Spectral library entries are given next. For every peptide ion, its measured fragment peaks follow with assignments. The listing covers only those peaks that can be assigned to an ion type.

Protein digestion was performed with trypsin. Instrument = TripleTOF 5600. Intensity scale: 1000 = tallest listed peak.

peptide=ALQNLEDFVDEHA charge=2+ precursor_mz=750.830
72.0805   93 <imm. V> / 84.0444   216 <imm. E-H2O> / 86.0962   767 <imm. L/I> / 101.0707   821 <imm. Q> / 110.0702   277 <imm. H> / 157.1311   753 <a2+> / 185.1232   417 <b2+> / 227.1098   961 <y2+>
242.1540   90 <internal LQ> / 243.1078   453 <internal QN> / 249.0964   141 <internal EH-H2O> / 267.1086   217 <internal EH> / 313.1928   212 <b3+> / 338.1402   299 <y3-H2O+> / 356.1491   315 <y3+> / 356.1938   228 <internal LQN>
382.1362   132 <internal DEH> / 410.2081   327 <b4-NH3+> / 427.2343   130 <b4+> / 471.1890   862 <y4+> / 472.2048   84 <y8-H2O++> / 512.3185   93 <a5+> / 523.2878   132 <b5-NH3+> / 540.3010   193 <b5+>
570.2616   243 <y5+> / 717.3188   388 <y6+> / 832.3425   592 <y7+> / 943.3744   184 <y8-H2O+> / 961.3937   1000 <y8+> / 1074.4728   157 <y9+> / 1171.4833   138 <y10-NH3+> / 1188.5170   105 <y10+>
1298.5751   241 <y11-H2O+> / 1299.5524   184 <y11-NH3+>
How sure: confident

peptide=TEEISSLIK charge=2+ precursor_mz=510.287
74.0611   229 <a1+> / 84.0455   56 <imm. E-H2O> / 86.0965   180 <imm. L/I> / 102.0538   70 <imm. E> / 129.1007   49 <y1-H2O+> / 130.0827   36 <y1-NH3+> / 147.1114   122 <y1+> / 201.1221   95 <internal IS>
203.1008   642 <a2+> / 213.0835   42 <b2-H2O+> / 231.0944   844 <b2+> / 260.1945   65 <y2+> / 270.1448   60 <internal ISS-H2O> / 288.1550   71 <internal ISS> / 342.1344   33 <b3-H2O+> / 360.1400   175 <b3+>
373.2776   44 <y3+> / 417.1958   29 <internal EISS> / 460.3184   61 <y4+> / 547.3487   297 <y5+> / 643.3784   25 <y6-NH3+> / 660.4186   343 <y6+> / 771.4658   77 <y7-H2O+> / 789.4761   1000 <y7+>
918.5007   135 <y8+> / 1019.5651   170 <precursor+>
How sure: confident

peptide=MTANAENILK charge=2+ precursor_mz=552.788
74.0620   69 <imm. T> / 84.0811   79 <imm. K-NH3> / 86.0967   212 <imm. L/I> / 104.0526   993 <imm. M> / 129.0994   122 <y1-H2O+> / 147.1169   130 <y1+> / 205.0978   792 <a2+> / 215.0906   330 <b2-H2O+>
233.0965   647 <b2+> / 260.2003   213 <y2+> / 286.1140   349 <b3-H2O+> / 304.1317   73 <b3+> / 315.1338   116 <internal NAE> / 373.2804   119 <y3+> / 428.2183   69 <y8-NH3++> / 429.1697   92 <internal NAEN>
487.3246   240 <y4+> / 616.3809   212 <y5+> / 687.3971   364 <y6+> / 784.4479   82 <y7-NH3+> / 801.4414   749 <y7+> / 828.3600   80 <b8-NH3+> / 855.4680   93 <y8-NH3+> / 872.4886   1000 <y8+>
955.5079   79 <y9-H2O+> / 956.4922   90 <y9-NH3+> / 973.5175   696 <y9+>
How sure: confident

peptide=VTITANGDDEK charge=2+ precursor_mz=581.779
72.0817   580 <imm. V> / 74.0616   58 <imm. T> / 84.0817   58 <imm. K-NH3> / 86.0961   731 <imm. L/I> / 173.1263   385 <a2+> / 183.1136   69 <b2-H2O+> / 201.1178   330 <b2+> / 258.1492   117 <y2-H2O+>
276.1491   150 <y2+> / 296.2010   234 <b3-H2O+> / 316.1894   55 <internal TIT> / 391.1879   58 <y3+> / 397.2484   65 <b4-H2O+> / 402.1298   76 <internal NGDD> / 415.2532   122 <b4+> / 468.2891   71 <b5-H2O+>
481.7059   63 <y9++> / 488.2191   51 <y4-H2O+> / 523.7456   60 <y10-NH3++> / 546.2233   58 <y5-NH3+> / 563.2349   90 <y5+> / 572.7747   71 <precursor-H2O++> / 660.2620   64 <y6-NH3+> / 677.2842   133 <y6+>
730.3134   64 <y7-H2O+> / 731.2864   81 <y7-NH3+> / 748.3171   535 <y7+> / 831.3381   53 <y8-H2O+> / 849.3629   979 <y8+> / 945.3953   75 <y9-NH3+> / 962.4388   1000 <y9+> / 963.4565   220 <y9+ isotope>
1045.5139   49 <y10-H2O+> / 1063.5046   170 <y10+>
How sure: confident